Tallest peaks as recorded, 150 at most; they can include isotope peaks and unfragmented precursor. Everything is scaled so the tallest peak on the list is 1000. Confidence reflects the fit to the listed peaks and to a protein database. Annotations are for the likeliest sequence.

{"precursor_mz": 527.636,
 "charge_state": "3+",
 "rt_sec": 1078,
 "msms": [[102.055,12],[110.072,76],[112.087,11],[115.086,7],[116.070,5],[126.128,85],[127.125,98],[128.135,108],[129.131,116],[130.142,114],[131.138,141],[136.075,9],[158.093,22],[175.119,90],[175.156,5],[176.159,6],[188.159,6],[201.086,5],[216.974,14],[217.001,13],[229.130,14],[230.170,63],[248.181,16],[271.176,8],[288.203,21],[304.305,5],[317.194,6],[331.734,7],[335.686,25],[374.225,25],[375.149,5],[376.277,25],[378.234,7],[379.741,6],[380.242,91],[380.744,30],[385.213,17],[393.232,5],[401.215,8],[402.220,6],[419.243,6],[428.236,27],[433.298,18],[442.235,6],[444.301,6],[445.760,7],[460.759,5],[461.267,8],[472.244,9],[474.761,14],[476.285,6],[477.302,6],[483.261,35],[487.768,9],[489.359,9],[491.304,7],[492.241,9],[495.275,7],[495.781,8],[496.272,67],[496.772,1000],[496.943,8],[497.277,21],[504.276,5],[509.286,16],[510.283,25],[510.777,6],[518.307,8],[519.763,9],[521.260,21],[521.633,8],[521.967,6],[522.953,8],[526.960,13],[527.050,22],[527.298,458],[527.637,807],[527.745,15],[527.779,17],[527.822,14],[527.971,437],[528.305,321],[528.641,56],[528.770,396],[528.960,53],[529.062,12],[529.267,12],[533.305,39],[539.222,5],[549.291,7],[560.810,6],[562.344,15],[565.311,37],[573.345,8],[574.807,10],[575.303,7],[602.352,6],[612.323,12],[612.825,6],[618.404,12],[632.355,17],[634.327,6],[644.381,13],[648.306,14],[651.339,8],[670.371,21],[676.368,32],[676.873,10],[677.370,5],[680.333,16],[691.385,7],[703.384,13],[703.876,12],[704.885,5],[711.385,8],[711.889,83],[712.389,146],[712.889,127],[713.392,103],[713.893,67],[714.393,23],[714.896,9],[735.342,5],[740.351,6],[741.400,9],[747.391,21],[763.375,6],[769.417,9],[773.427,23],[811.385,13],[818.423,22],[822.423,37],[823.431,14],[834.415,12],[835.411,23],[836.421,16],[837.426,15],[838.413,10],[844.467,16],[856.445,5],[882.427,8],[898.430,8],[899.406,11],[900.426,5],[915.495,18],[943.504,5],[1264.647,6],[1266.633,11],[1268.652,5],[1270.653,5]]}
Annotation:
y1	376.277
y2	433.298
y3	562.344
y4	691.385
y5	822.423
b3^2	380.242
b4^2	445.760
b5^2	510.283
b6^2	574.807
prec-H2O^3	521.633
prec^3	527.637
imm E	102.055
cleaved tag	230.170
reporter ion	126.128
reporter ion	127.125
reporter ion	128.135
reporter ion	129.131
reporter ion	130.142
reporter ion	131.138
b3^2 M+1	380.744
prec-H2O^3 M+1	521.967
y5 M+1	823.431
Call: (tmt)-GK(tmt)DMEEGK(tmt)
Probability: 90%
PTMs: a TMT 6/10/11-plex tag on the N-terminus, a TMT 6/10/11-plex tag on K2 and a TMT 6/10/11-plex tag on K8
Calculated mass: 1579.8848 Da
Share of listed intensity explained: 28%
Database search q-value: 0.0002

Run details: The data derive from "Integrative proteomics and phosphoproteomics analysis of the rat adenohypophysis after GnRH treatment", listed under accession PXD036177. Origin (species): Rattus norvegicus. Digestion was done with trypsin. The instrument was Q Exactive HF, and the fragmentation method was HCD.